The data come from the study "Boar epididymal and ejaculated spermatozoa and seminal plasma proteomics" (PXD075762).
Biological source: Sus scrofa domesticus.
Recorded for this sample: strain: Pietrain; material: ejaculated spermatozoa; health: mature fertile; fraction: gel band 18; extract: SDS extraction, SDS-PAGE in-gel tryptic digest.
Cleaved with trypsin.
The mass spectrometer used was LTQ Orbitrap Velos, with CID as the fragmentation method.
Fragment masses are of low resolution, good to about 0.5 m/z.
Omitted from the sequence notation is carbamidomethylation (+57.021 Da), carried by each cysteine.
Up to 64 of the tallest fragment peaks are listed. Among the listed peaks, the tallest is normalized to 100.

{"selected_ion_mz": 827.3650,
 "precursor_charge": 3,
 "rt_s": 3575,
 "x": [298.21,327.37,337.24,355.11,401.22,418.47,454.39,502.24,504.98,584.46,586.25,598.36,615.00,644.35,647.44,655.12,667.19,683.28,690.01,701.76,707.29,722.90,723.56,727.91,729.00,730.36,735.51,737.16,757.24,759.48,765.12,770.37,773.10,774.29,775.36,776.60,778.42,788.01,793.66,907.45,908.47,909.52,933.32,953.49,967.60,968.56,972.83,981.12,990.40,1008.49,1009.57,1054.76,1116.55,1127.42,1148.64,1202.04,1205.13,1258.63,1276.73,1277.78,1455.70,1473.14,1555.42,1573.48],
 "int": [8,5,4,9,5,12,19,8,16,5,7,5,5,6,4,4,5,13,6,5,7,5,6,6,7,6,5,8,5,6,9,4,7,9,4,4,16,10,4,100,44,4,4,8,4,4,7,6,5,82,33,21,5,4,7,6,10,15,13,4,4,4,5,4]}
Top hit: EGSVFSKYW(diox)CPVTPNYDQDR, probability 0.40
Precursor neutral mass: 2479.073 Da
Ions assigned: 355.11 [b4-H2O], 401.22 [y3-NH3], 418.47 [y3], 454.39 [y7++], 502.24 [b5-H2O], 504.98 [y8++], 683.28 [y11++], 735.51 [b7], 737.16 [b12++], 778.42 [b13-H2O++], 907.45 [y7], 908.47 [y7 iso1], 981.12 [y15++], 1008.49 [y8], 1009.57 [y8 iso1], 1054.76 [y16++], 1116.55 [b9], 1258.63 [b10-H2O], 1276.73 [b10], 1277.78 [b10 iso1], 1455.70 [b12-NH3]